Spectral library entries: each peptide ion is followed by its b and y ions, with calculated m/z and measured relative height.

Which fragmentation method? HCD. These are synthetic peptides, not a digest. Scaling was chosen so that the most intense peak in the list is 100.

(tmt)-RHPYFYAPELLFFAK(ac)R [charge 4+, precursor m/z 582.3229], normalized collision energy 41
175.119   46% <y1>
262.169   7% <b2^2>
310.695   9% <b3^2>
345.224   14% <y2>
386.271   19% <b1>
392.227   38% <b4^2>
416.262   51% <y3>
465.761   70% <b5^2>
466.259   31% <y11^3>
523.330   12% <b2>
547.293   100% <b6^2>
563.330   77% <y4>
582.811   91% <b7^2>
631.338   22% <b8^2>
695.859   62% <b9^2>
710.398   66% <y5>
783.446   6% <b4>
823.482   16% <y6>
930.515   13% <b5>
1065.609   8% <y8>
1093.578   9% <b6>
1164.615   15% <b7>

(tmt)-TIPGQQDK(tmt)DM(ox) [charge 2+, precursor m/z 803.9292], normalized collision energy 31
166.053   1% <y1>
331.218   48% <b1>
444.302   100% <b2>
582.282   14% <y8^2>
598.376   2% <b4>
638.338   15% <y3>
638.824   5% <y9^2>
663.893   9% <b8^2>
721.406   61% <b9^2>
726.435   4% <b5>
753.365   3% <y4>
854.493   2% <b6>
881.424   2% <y5>
969.520   15% <b7>
1066.504   2% <y7>
1163.556   24% <y8>
1276.641   2% <y9>

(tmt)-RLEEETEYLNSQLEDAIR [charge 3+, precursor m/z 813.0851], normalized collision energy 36
175.119   25% <y1>
314.703   10% <b3^2>
359.240   41% <y3>
379.224   5% <b4^2>
443.745   20% <b5^2>
474.267   16% <y4>
494.269   10% <b6^2>
558.790   100% <b7^2>
603.310   22% <y5>
640.322   78% <b8^2>
696.864   30% <b9^2>
716.394   33% <y6>
753.885   23% <b10^2>
797.402   10% <b11^2>
844.452   14% <y7>
861.431   6% <b12^2>
931.484   40% <y8>
987.531   5% <b6>
1040.008   6% <b15^2>
1045.527   56% <y9>
1116.573   36% <b7>
1158.611   19% <y10>
1279.637   18% <b8>
1321.675   13% <y11>
1392.721   5% <b9>

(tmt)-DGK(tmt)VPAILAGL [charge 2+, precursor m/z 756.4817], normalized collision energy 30
132.102   2% <y1>
260.160   3% <y3>
345.197   10% <b1>
373.245   3% <y4>
478.302   4% <b5^2>
513.821   51% <b6^2>
570.363   94% <b7^2>
626.905   100% <b8^2>
654.419   4% <y7>
662.424   75% <b9^2>
690.934   28% <b10^2>
759.477   3% <b3>
858.545   6% <b4>
1026.635   2% <b6>
1139.719   3% <b7>
1167.766   3% <y10>

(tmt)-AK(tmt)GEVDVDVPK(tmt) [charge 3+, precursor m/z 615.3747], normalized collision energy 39
237.168   7% <y2^2>
301.207   5% <b1>
329.736   3% <b2^2>
358.247   2% <b3^2>
376.276   23% <y1>
422.768   28% <b4^2>
472.302   8% <b5^2>
473.328   100% <y2>
529.816   85% <b6^2>
572.397   25% <y3>
579.350   8% <b7^2>
636.864   97% <b8^2>
658.465   2% <b2>
686.398   9% <b9^2>
687.424   10% <y4>
772.458   2% <y10^2>
786.492   8% <y5>
901.519   8% <y6>
1000.588   2% <y7>
1058.625   5% <b6>
1272.720   9% <b8>
1371.788   2% <b9>